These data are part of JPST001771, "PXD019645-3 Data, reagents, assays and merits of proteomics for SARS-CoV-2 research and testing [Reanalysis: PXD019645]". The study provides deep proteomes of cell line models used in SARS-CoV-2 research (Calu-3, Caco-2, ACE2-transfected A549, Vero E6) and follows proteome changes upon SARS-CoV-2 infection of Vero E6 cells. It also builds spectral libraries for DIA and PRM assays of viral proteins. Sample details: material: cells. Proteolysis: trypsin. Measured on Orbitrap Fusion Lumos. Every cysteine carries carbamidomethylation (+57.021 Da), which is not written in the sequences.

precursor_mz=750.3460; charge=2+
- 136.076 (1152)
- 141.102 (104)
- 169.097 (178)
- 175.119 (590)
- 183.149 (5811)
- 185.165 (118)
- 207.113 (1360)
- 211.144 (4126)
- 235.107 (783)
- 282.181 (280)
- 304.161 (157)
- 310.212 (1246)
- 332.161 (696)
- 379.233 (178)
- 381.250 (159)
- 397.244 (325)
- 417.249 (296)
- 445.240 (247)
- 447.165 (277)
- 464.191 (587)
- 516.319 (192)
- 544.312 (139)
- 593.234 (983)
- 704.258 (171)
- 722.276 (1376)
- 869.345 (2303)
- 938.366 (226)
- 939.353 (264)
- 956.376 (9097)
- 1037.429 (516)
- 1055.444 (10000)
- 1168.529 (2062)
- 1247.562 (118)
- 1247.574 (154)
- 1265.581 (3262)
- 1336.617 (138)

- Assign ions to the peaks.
  136.076 is immonium Y; 141.102 is int. AP-28; 169.097 is int. AP; 175.119 is y1; 183.149 is int. PI-28; 207.113 is a2; 211.144 is int. PI; 235.107 is b2; 282.181 is int. API; 304.161 is y2; 310.212 is int. PIV; 332.161 is b3; 381.250 is int. APIV; 397.244 is int. PIVS; 417.249 is a4; 445.240 is b4; 447.165 is y3-17; 464.191 is y3; 516.319 is a5; 544.312 is b5; 593.234 is y4; 722.276 is y5; 869.345 is y6; 938.366 is y7-18; 939.353 is y7-17; 956.376 is y7; 1037.429 is y8-18; 1055.444 is y8; 1168.529 is y9; 1247.574 is y10-18; 1265.581 is y10; 1336.617 is y11

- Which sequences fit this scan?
  YAPIVSFEECER
ID confidence: 99%

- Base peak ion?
  At m/z 1055.444 the ion is y8, which denotes the last 8 residues (VSFEECER), charge 1+.

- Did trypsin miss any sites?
  No, none.

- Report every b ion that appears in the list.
  b2, b3, b4 and b5.